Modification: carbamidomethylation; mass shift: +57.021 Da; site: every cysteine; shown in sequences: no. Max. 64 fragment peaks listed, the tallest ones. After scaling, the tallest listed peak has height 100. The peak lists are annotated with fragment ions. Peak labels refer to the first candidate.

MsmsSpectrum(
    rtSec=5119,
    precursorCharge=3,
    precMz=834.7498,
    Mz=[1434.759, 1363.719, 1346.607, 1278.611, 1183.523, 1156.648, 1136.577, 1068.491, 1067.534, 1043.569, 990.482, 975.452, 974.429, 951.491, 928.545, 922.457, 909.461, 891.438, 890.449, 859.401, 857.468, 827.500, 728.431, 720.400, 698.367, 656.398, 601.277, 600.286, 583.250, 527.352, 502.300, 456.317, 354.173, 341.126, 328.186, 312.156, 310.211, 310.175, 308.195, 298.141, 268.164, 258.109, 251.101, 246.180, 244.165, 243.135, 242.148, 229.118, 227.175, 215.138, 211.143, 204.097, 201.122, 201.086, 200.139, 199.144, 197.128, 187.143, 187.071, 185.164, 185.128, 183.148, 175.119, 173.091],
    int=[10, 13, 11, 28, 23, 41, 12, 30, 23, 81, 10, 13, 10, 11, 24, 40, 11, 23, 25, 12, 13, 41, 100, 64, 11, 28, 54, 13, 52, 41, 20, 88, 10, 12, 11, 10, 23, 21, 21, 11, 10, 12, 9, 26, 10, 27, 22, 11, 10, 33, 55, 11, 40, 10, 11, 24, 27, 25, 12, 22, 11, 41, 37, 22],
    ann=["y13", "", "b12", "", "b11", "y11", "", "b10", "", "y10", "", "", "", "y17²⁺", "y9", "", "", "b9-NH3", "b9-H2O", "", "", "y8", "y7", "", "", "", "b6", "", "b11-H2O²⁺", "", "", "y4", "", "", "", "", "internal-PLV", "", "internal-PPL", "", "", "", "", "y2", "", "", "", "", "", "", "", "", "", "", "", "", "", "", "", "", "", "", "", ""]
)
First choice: GGKPTCPPLCDYLDTVGNTPLVK 0.90
Mods: only the fixed ones
Elemental formula: C109H176N28O35S2
Theoretical neutral mass: 2501.2294 Da
Mass error: -0.7 ppm
Intensity explained: 42%
Bonds covered: 10 of 22
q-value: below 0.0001
Protein: Tryptophan synthase beta chain-like PALP domain-containing protein (PANT1444_LOCUS11588, A0A7S0EPT2)
Position in protein: 49-71
Species: Phaeocystis antarctica
Stretches of unproven order: G1-C6, P7-C10, G17-T19, P20-L21, V22-K23

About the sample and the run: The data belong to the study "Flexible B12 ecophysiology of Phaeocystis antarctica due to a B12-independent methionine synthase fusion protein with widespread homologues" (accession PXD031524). The biological material was derived from Phaeocystis antarctica. Digest: trypsin. Mass spectrometer: Q Exactive.